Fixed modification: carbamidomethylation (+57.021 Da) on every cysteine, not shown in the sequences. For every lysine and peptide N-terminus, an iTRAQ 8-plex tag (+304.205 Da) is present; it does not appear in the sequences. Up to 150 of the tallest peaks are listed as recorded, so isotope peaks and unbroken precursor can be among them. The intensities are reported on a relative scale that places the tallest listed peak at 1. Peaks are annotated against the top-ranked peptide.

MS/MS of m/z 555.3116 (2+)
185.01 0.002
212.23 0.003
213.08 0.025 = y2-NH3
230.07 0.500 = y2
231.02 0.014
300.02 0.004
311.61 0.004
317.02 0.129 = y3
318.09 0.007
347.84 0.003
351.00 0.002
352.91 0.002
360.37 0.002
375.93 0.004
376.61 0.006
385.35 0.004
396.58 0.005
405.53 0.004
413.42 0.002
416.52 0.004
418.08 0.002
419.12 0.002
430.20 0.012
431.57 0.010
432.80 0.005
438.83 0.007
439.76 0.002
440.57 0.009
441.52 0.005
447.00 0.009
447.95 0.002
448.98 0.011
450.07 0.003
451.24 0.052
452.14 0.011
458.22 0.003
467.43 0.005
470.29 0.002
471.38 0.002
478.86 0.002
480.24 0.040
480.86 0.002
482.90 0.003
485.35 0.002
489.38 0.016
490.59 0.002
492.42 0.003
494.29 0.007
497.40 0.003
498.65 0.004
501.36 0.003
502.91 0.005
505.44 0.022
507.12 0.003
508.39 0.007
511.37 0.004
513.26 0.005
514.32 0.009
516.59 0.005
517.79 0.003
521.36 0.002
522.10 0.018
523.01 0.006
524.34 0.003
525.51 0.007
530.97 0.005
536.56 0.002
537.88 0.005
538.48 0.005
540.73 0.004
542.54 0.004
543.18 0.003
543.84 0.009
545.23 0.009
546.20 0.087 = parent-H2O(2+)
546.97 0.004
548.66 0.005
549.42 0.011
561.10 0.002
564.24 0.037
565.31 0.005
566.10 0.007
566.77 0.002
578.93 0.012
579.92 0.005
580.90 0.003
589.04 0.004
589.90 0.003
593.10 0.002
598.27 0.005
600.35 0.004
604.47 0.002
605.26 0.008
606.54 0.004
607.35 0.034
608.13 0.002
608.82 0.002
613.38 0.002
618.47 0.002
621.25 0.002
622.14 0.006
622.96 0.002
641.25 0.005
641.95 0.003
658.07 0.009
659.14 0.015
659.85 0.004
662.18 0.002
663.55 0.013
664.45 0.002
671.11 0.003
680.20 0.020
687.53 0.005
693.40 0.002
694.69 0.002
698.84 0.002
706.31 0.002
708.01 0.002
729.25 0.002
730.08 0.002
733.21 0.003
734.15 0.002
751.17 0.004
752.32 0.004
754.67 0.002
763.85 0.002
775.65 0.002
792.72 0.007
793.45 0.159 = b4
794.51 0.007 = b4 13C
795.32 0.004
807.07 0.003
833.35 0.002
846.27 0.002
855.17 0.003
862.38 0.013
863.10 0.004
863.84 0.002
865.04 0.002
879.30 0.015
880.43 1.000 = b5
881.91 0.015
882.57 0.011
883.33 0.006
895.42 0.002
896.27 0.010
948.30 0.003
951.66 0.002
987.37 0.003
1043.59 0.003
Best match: FIDISPN
Match confidence: 0.98
Mass error: +1.4 ppm
Intensity explained: 69%
Backbone bonds with an ion: 2 of 6
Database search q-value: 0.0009
From protein: Alanine--tRNA ligase, mitochondrial (ALA1, P40825)
Residues: 877-883
Taxon: Saccharomyces cerevisiae
Neutral mass: 1108.609 Da
Residues the ladder does not order: F1-I4, P6-N7

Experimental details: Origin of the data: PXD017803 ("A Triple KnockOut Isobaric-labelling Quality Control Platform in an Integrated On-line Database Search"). In terms of species, the sample is from Saccharomyces cerevisiae. Digestion was done with trypsin. Fragmentation = CID. Fragments were measured at unit resolution, so match them within 0.5 m/z.